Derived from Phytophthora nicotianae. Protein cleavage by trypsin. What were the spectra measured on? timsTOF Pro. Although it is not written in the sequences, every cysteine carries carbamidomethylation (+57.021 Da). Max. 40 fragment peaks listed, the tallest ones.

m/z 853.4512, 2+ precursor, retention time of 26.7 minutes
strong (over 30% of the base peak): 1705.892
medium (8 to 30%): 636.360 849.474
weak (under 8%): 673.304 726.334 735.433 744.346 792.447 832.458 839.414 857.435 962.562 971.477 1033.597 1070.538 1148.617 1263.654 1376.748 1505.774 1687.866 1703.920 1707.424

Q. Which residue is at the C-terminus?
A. Arginine (R).

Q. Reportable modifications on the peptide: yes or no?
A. Modifications to report: none.

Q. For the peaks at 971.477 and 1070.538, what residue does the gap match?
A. Gap 99.061: valine (V), residue mass 99.068.

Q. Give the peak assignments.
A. 636.360 (y5+), 735.433 (y6+), 792.447 (y7+), 849.474 (y8+), 962.562 (y9+), 1033.597 (y10+), 1148.617 (y11+), 1263.654 (y12+), 1376.748 (y13+), 1505.774 (y14+), 673.304 (b6+), 744.346 (b7+), 857.435 (b8+), 971.477 (b10+), 1070.538 (b11+), 832.458 (y8-NH3+), 726.334 (b7-H2O+), 839.414 (b8-H2O+), 1705.892 (precursor+)

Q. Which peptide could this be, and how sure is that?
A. TVELDDALGGVPVQHR [99%]

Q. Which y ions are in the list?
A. y5, y6, y7, y8, y9, y10, y11, y12, y13 and y14.

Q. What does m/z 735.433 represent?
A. m/z 735.433 is due to y6+, that is, the last 6 residues (VPVQHR), charge 1+.